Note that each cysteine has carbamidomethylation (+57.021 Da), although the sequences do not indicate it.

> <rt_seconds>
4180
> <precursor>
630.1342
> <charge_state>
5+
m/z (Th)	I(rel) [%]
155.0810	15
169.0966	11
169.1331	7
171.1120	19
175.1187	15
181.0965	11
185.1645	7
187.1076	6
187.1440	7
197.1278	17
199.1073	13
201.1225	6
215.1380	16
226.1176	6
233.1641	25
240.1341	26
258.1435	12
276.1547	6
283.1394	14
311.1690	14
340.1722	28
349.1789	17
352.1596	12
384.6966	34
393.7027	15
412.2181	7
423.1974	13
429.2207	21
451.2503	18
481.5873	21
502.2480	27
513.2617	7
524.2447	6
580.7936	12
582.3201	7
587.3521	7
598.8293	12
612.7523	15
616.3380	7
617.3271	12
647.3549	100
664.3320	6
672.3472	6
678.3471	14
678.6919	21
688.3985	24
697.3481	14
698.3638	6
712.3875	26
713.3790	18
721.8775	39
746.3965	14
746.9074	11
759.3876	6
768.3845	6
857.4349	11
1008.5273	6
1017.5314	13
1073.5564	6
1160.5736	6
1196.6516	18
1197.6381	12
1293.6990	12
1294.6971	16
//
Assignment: PAAATTTTAAVSAPGAGSATPTPPSATKPLPEEK [0.90]
Calculated monoisotopic mass: 3145.6143 Da
Mass error: +6.5 ppm
Share of listed intensity explained: 40%
Bonds covered: 13 of 33
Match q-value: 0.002
Protein match: LysM domain/M23/M37 peptidase (SPO2686, Q5LQ10)
Location: 227-260
Precursor neutral mass: 3145.635 Da
Identified fragments: {"169.0966": "b2", "226.1176": "internal-APG", "240.1341": "b3", "258.1435": "y2-H2O", "276.1547": "y2", "283.1394": "internal-PGAG", "311.1690": "b4", "412.2181": "b5", "502.2480": "y4", "513.2617": "b6", "582.3201": "internal-PPSATK", "598.8293": "y11++", "647.3549": "y12++", "678.3471": "y21+++", "697.3481": "b8-H2O", "712.3875": "y6", "746.3965": "y14++", "768.3845": "b9-H2O", "857.4349": "b10", "1008.5273": "y21-NH3++", "1196.6516": "y11", "1293.6990": "y12", "1294.6971": "y12 isotope"}

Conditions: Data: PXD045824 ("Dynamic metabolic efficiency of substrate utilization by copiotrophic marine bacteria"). The study covers Alteromonas macleodii and Ruegeria pomeroyi DSS-3. The sample: strain: DSS-3; material: cells; medium: acetate. Protease for the digest: trypsin. Run on Orbitrap Fusion.